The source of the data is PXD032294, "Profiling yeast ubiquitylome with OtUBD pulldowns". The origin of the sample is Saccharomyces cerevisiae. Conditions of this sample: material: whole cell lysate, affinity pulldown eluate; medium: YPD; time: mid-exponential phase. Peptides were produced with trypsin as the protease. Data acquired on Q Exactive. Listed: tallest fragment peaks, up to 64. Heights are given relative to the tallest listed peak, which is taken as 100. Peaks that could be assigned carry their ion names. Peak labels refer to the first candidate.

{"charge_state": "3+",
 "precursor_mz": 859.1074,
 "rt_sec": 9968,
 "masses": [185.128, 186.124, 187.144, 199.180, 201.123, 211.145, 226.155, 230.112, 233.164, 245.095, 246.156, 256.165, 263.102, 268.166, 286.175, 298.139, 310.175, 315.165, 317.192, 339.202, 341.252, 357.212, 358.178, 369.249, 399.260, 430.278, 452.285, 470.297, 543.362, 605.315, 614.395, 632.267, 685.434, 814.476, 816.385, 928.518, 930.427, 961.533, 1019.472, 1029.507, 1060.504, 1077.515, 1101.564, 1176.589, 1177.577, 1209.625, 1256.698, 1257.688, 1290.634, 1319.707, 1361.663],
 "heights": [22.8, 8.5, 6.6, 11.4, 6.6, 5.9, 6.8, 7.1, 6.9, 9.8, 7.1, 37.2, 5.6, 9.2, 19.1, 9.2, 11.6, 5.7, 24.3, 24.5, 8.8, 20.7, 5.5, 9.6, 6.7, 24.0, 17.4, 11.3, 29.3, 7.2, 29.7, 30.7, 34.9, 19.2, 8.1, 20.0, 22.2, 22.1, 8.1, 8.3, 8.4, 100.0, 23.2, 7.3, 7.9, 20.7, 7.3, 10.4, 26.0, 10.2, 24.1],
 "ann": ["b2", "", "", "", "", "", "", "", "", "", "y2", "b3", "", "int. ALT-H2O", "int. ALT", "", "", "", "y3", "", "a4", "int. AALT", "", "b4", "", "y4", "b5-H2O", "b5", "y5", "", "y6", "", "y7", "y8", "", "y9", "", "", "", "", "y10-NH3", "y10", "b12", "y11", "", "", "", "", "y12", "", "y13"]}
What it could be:
1. LAALTPGFSGADIANVC(mmts)NEAALIAAR (very high)
PTMs: methylthio (MMTS) blocking on C17
Elemental formula: C111H183N31O35S2
Theoretical neutral mass: 2574.2934 Da
Error: +2.7 ppm
Share of listed intensity explained: 64%
Backbone bonds with an ion: 17 of 25
Source protein: Mitochondrial inner membrane m-AAA protease component YTA12 (YTA12, P40341)
Protein positions: 548-573
Taxon: Saccharomyces cerevisiae
Observed mass: 2574.300 Da